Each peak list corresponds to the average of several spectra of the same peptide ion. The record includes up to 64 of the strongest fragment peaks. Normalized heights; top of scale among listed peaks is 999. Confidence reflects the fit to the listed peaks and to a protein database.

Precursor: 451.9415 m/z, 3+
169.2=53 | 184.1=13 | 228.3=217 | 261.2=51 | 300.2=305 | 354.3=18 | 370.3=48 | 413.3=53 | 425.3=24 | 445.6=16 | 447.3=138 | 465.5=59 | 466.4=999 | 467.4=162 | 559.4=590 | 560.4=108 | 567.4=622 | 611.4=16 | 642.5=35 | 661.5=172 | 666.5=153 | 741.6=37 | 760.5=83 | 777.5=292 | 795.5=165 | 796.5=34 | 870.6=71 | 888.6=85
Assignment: RVPIEVTIGELK [about even, 60%]; alternatively anything else [about even, 40%]
Ion assignments:
169.2=53 <n/a> | 184.1=13 <n/a> | 228.3=217 <a2> | 261.2=51 <n/a> | 300.2=305 <n/a> | 354.3=18 <n/a> | 370.3=48 <n/a> | 413.3=53 <n/a> | 425.3=24 <n/a> | 445.6=16 <n/a> | 447.3=138 <n/a> | 465.5=59 <n/a> | 466.4=999 <b4> | 467.4=162 <b4 M+1> | 559.4=590 <y5> | 560.4=108 <y5 M+1> | 567.4=622 <a5> | 611.4=16 <n/a> | 642.5=35 <y6-H2O> | 661.5=172 <n/a> | 666.5=153 <n/a> | 741.6=37 <y7-H2O> | 760.5=83 <n/a> | 777.5=292 <b7-H2O> | 795.5=165 <b7> | 796.5=34 <b7 M+1> | 870.6=71 <y8-H2O> | 888.6=85 <y8>

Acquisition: Sample from Zea mays. The spectra were recorded with HCD fragmentation. Fragment m/z values are accurate only to about 0.5.